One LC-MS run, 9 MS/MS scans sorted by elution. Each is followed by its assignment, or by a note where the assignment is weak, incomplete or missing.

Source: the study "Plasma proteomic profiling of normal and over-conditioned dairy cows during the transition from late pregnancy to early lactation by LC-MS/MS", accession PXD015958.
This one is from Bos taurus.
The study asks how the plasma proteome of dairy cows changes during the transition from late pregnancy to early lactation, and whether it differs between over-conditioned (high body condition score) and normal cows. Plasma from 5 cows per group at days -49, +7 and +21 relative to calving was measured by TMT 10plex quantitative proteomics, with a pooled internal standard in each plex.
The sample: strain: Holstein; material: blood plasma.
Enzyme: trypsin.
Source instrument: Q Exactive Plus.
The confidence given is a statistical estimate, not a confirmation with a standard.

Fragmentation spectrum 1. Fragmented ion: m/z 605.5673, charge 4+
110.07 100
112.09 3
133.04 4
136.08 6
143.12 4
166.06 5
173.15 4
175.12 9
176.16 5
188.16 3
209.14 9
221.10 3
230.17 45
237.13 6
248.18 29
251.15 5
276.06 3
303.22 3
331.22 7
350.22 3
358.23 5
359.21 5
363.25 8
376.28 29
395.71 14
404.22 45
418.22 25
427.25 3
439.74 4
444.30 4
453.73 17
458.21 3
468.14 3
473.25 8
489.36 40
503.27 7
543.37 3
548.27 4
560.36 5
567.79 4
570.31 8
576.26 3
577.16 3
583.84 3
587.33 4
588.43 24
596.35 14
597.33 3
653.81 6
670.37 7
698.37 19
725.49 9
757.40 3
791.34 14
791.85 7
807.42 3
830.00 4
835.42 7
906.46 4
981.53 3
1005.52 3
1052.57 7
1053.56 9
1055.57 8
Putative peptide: (+229.16)-QQTQ(-17.03)HAVEGDC(+57.02)DIHVLK(+229.16)
Match confidence: 55%
Other candidates: (+229.16)-QQ(-17.03)TQHAVEGDC(+57.02)DIHVLK(+229.16) [15%]
Observed mass: 2418.240 Da
Peaks accounted for (top candidate):
m/z 376.28: y1+
m/z 489.36: y2+
m/z 588.43: y3+
m/z 725.49: y4+
m/z 363.25: y4++
m/z 757.40: y11++
m/z 358.23: b1+
m/z 587.33: b3+
m/z 698.37: b4+
m/z 835.42: b5+
m/z 418.22: b5++
m/z 906.46: b6+
m/z 453.73: b6++
m/z 1005.52: b7+
m/z 503.27: b7++
m/z 567.79: b8++
m/z 653.81: b10++
m/z 791.34: b12++
m/z 570.31: b3-NH3+
m/z 670.37: a4+
m/z 209.14: int(HV-CO)
m/z 237.13: int(HV)
m/z 251.15: int(IH)
m/z 276.06: int(DC(+57.02))
m/z 350.22: int(IHV)
m/z 110.07: imm(H)
m/z 133.04: imm(C(cam))
m/z 230.17: tag ion

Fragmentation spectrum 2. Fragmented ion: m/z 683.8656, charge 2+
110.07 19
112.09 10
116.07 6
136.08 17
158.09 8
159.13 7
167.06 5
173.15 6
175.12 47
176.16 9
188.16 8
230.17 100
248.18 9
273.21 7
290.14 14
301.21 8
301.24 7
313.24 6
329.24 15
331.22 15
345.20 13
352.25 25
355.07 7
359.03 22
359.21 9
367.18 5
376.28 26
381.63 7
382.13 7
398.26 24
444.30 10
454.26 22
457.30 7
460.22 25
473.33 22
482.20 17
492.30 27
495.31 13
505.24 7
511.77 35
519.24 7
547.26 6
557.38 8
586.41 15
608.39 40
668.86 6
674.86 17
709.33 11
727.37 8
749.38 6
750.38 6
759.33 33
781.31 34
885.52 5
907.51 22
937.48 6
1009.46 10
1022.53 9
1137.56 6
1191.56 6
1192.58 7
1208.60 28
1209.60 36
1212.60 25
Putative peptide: (+229.16)-DDSPDLPK(+229.16) with a sodium ion in place of a proton (+21.982 Da); the site is not settled
Match confidence: 90%
Protein: Albumin (ALB, P02769)
Organism: Bos taurus
Observed mass: 1365.717 Da
Peaks accounted for:
m/z 376.28: y1+
m/z 473.33: y2+
m/z 586.41: y3+
m/z 907.51: y6+
m/z 454.26: y6++
m/z 1022.53: y7+
m/z 511.77: y7++
m/z 345.20: b1+
m/z 460.22: b2+
m/z 547.26: b3+
m/z 781.31: b5+
m/z 674.86: p-H2O++
m/z 230.17: tag ion

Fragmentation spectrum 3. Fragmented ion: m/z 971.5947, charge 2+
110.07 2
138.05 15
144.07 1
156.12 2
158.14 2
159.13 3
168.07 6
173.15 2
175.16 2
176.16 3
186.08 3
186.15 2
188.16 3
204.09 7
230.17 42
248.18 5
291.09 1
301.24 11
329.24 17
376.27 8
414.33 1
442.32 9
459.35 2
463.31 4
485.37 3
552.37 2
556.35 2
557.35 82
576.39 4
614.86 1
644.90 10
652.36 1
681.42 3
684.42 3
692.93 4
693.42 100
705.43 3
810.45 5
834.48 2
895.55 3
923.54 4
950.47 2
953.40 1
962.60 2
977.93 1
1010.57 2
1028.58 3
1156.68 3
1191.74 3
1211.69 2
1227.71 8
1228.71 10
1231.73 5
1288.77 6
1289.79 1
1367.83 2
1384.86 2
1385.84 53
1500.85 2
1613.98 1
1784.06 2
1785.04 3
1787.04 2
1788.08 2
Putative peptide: (+229.16)-VLDPPK(+229.16)EELSK(+229.16)
Match confidence: 99%
Modified residues: a TMT 6/10/11-plex tag on the N-terminus, a TMT 6/10/11-plex tag on K6 and a TMT 6/10/11-plex tag on K11
Error: -0.3 ppm
Observed mass: 1941.175 Da
Peaks accounted for:
m/z 376.27: y1+
m/z 463.31: y2+
m/z 576.39: y3+
m/z 705.43: y4+
m/z 834.48: y5+
m/z 1191.74: y6+
m/z 1288.77: y7+
m/z 644.90: y7++
m/z 1385.84: y8+
m/z 693.42: y8++
m/z 329.24: b1+
m/z 442.32: b2+
m/z 557.35: b3+
m/z 1367.83: y8-H2O+
m/z 684.42: y8-H2O++
m/z 301.24: a1+
m/z 414.33: a2+
m/z 552.37: int(PPK(+229.16))
m/z 681.42: int(PPK(+229.16)E)
m/z 810.45: int(PPK(+229.16)EE)
m/z 923.54: int(PPK(+229.16)EEL)
m/z 230.17: tag ion

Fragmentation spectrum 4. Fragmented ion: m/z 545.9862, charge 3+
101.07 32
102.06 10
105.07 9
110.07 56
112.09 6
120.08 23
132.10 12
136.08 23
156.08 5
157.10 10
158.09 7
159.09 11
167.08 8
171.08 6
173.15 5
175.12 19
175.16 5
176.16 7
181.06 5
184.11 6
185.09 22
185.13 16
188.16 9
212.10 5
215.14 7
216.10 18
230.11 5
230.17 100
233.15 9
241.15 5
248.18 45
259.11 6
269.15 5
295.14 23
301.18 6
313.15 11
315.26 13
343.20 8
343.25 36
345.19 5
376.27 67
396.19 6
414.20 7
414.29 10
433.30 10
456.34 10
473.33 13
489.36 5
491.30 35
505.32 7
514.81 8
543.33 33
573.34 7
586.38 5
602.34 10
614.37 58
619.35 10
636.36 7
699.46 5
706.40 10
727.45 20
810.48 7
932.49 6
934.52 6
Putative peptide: (+229.16)-LAEALTTSQN(+0.98)K(+229.16) isolated at M+1
Match confidence: 90%
Modified residues: a TMT 6/10/11-plex tag on the N-terminus, deamidation on N10 and a TMT 6/10/11-plex tag on K11
Protein: Inter-alpha-trypsin inhibitor heavy chain H4 (ITIH4, Q3T052)
Organism: Bos taurus
Observed mass: 1634.937 Da (M+1 peak)
Peaks accounted for:
m/z 376.27: y1+
m/z 491.30: y2+
m/z 619.35: y3+
m/z 706.40: y4+
m/z 343.25: b1+
m/z 414.29: b2+
m/z 543.33: b3+
m/z 614.37: b4+
m/z 727.45: b5+
m/z 602.34: y3-NH3+
m/z 810.48: b6-H2O+
m/z 315.26: a1+
m/z 586.38: a4+
m/z 699.46: a5+
m/z 101.07: imm(Q)
m/z 102.06: imm(E)
m/z 230.17: tag ion

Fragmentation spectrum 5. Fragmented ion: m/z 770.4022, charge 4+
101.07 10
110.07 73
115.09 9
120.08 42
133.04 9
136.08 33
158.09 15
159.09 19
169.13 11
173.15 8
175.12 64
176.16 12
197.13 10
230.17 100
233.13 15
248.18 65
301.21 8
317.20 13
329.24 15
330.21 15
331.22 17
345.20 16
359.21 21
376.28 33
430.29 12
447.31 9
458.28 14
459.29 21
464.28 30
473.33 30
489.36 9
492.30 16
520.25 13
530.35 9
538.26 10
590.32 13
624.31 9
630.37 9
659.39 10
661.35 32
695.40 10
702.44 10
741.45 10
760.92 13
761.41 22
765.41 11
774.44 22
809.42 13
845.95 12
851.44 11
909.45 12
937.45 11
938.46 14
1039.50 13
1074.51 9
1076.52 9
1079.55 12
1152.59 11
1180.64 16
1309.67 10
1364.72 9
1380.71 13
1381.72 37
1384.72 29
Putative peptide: no confident match
Observed mass: 3077.580 Da

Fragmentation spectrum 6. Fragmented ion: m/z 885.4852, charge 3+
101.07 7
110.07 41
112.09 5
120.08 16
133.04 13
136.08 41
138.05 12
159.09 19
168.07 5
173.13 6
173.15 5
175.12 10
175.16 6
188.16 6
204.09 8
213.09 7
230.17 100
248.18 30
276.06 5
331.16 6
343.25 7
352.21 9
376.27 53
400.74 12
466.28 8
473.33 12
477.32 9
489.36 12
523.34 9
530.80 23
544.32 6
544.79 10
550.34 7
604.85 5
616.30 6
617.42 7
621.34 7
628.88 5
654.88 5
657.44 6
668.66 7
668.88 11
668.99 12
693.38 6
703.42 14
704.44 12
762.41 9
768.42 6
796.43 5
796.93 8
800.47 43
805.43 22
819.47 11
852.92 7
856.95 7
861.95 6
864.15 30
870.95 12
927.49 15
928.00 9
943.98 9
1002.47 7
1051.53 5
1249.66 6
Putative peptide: (+229.16)-YLDK(+229.16)TEQWSMLPPETK(+229.16) isolated at M+1
Match confidence: 75%
Observed mass: 2653.434 Da (M+1 peak)
Peaks accounted for:
m/z 376.27: y1+
m/z 477.32: y2+
m/z 703.42: y4+
m/z 352.21: y4++
m/z 800.47: y5+
m/z 400.74: y5++
m/z 621.34: b3+
m/z 604.85: b6++
m/z 668.88: b7++
m/z 805.43: b9++
m/z 870.95: b10++
m/z 927.49: b11++
m/z 796.43: b9-H2O++
m/z 796.93: b9-NH3++
m/z 861.95: b10-H2O++
m/z 101.07: imm(Q)
m/z 136.08: imm(Y)
m/z 159.09: imm(W)
m/z 230.17: tag ion

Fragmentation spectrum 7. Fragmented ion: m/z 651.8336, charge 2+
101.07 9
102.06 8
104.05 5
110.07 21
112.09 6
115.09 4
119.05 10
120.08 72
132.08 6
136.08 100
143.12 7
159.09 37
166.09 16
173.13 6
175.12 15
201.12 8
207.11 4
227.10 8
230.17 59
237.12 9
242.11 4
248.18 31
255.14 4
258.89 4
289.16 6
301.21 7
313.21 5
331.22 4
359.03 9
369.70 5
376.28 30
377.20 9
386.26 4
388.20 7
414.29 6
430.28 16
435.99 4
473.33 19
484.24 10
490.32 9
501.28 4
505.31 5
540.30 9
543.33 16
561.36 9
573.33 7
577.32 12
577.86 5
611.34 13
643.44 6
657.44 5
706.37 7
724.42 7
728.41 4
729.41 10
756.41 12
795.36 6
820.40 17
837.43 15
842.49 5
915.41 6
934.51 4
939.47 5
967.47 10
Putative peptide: (+229.16)-TVM(+15.99)ENFVAF
Match confidence: 95%
Modified residues: a TMT 6/10/11-plex tag on the N-terminus and oxidation on M3
Error: -0.2 ppm
Protein: Albumin (ALB, P02769)
Organism: Bos taurus
Observed mass: 1301.653 Da
Peaks accounted for:
m/z 166.09: y1+
m/z 237.12: y2+
m/z 331.22: b1+
m/z 430.28: b2+
m/z 577.32: b3+
m/z 706.37: b4+
m/z 820.40: b5+
m/z 967.47: b6+
m/z 756.41: b5-CH4SO+
m/z 939.47: a6+
m/z 102.06: imm(E)
m/z 104.05: imm(M)
m/z 120.08: imm(F)
m/z 230.17: tag ion

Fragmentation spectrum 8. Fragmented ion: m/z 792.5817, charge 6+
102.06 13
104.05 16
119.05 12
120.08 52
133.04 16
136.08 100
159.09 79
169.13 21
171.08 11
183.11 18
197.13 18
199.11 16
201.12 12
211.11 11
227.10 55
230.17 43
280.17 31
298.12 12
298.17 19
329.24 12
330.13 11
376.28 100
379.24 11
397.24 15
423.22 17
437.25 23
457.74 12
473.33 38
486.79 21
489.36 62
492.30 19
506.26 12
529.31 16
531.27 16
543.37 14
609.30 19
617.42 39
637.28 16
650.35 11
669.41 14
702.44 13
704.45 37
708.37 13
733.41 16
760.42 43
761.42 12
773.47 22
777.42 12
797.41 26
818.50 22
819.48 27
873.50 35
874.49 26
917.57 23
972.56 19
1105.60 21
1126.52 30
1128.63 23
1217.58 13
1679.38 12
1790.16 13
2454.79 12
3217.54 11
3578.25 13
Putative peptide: (+229.16)-VYPLASRC(+57.02)GDTSSSTVTLGC(+57.02)LVSSYMPEPVTVTWNSGALK(+229.16) isolated at M+1
Match confidence: 70%
Other candidates: (+229.16)-VYPLASRC(+57.02)GDTSSSTVTLGC(+57.02)LVSSYMPEPVTVTWN(+0.98)SGALK(+229.16) [20%]
Protein: Ig-like domain-containing protein (A0A3Q1LPG0)
Organism: Bos taurus
Observed mass: 4749.447 Da (M+1 peak)
Peaks accounted for (top candidate):
m/z 376.28: y1+
m/z 489.36: y2+
m/z 617.42: y4+
m/z 704.45: y5+
m/z 818.50: y6+
m/z 329.24: b1+
m/z 492.30: b2+
m/z 702.44: b4+
m/z 773.47: b5+
m/z 543.37: y3-NH3+
m/z 280.17: int(PVT-H2O)
m/z 298.17: int(PVT)
m/z 423.22: int(PEPV)
m/z 102.06: imm(E)
m/z 104.05: imm(M)
m/z 133.04: imm(C(cam))
m/z 136.08: imm(Y)
m/z 159.09: imm(W)
m/z 230.17: tag ion

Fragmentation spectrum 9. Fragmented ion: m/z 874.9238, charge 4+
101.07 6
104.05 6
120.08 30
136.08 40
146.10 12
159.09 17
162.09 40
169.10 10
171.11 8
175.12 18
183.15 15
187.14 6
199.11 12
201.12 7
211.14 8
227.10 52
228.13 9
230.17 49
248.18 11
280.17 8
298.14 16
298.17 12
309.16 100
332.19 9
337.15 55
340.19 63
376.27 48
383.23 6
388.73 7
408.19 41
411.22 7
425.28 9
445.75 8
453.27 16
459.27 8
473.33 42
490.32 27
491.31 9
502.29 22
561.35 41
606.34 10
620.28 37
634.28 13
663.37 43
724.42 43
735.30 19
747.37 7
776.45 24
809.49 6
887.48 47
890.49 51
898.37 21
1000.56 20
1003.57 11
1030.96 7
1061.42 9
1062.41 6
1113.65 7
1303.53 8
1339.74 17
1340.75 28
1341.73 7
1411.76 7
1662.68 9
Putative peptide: (+229.16)-TAGFGINILGM(+15.99)DPLSTPFDNQYYN(+0.98)GLC(+57.02)DR isolated at M+1
Match confidence: 90%
Modified residues: a TMT 6/10/11-plex tag on the N-terminus, oxidation on M11, deamidation on N24 and carbamidomethylation on C27
Protein: Complement component C9 (C9, Q3MHN2)
Organism: Bos taurus
Observed mass: 3495.666 Da (M+1 peak)
Peaks accounted for:
m/z 175.12: y1+
m/z 620.28: y5+
m/z 735.30: y6+
m/z 898.37: y7+
m/z 1061.42: y8+
m/z 1303.53: y10+
m/z 1662.68: y13+
m/z 1030.96: y17++
m/z 459.27: b3+
m/z 606.34: b4+
m/z 663.37: b5+
m/z 776.45: b6+
m/z 890.49: b7+
m/z 1003.57: b8+
m/z 280.17: int(PLS-H2O)
m/z 298.17: int(PLS)
m/z 101.07: imm(Q)
m/z 104.05: imm(M)
m/z 120.08: imm(F)
m/z 136.08: imm(Y)
m/z 230.17: tag ion